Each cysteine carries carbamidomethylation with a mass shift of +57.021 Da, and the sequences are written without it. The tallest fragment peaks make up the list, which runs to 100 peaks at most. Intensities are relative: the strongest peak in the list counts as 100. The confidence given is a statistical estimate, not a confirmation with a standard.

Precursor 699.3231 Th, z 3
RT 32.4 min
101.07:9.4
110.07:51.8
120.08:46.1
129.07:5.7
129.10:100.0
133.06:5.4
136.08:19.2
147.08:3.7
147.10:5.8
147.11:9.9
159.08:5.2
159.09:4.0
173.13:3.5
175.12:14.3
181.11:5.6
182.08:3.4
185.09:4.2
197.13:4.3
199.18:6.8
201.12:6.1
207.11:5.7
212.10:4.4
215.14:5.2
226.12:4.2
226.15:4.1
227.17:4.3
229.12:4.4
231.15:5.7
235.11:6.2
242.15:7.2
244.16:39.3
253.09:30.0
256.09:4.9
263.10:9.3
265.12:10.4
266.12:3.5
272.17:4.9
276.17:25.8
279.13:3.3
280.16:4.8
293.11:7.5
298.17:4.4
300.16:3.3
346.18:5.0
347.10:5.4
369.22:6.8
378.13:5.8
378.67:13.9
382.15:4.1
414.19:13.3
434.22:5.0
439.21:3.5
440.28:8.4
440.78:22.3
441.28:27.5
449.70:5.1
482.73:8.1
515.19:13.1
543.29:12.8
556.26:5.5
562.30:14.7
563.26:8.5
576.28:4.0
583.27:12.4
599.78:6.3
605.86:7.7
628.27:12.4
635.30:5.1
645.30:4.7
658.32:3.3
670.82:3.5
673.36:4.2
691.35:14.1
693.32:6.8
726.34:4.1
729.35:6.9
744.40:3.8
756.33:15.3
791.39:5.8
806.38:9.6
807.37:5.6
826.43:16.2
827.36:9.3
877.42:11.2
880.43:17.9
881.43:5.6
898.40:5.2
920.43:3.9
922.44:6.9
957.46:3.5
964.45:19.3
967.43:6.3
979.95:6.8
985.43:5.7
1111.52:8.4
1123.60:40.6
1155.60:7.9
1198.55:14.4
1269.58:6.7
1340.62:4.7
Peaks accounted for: y1 +R (175.12), y3 +QM (434.22), y4 +E (563.26), y5 +K (691.35), y5++ (346.18), y6 +D (806.38), y7 +A (877.42), y7++ (439.21), y8 +S (964.45), y8++ (482.73), y9 +F (1111.52), y9++ (556.26), y10 +S (1198.55), y10++ (599.78), y11 +A (1269.58), y11++ (635.30), y12 +A (1340.62), y12++ (670.82), y14++ +LQ (791.39), y16++ +FD (922.44), y17++ +D (979.95), b2 +HD (253.09), b4 +FD (515.19), b5 +L (628.27), b6 +Q (756.33), b6++ (378.67), b7 +A (827.36), b7++ (414.19), b8 +A (898.40), b8++ (449.70), b9 +S (985.43), y13-NH3++ (726.34), b3-H2O (382.15), b9-H2O (967.43), p-H2O+++ (693.32), int DFD (378.13), immonium Q (101.07), immonium H (110.07), immonium F (120.08)
Suggested sequence: HDFDLQAASFSADKEQMR
P(correct): 99%
Modifications: none
Elemental formula: C89H134N26O31S
Calculated monoisotopic mass: 2094.9429 Da
Backbone bonds with an ion: 15 of 17
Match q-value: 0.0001
Precursor neutral mass: 2094.947 Da

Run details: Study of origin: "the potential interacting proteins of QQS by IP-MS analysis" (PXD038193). Origin (species): Arabidopsis thaliana. Sample conditions: material: anthers; time: flower stage 12-15; genotype: QQS overexpression (35S:QQS-GFP); extract: anti-GFP immunoprecipitation. The protease used was trypsin. Spectra were acquired by HCD fragmentation; the instrument was LTQ.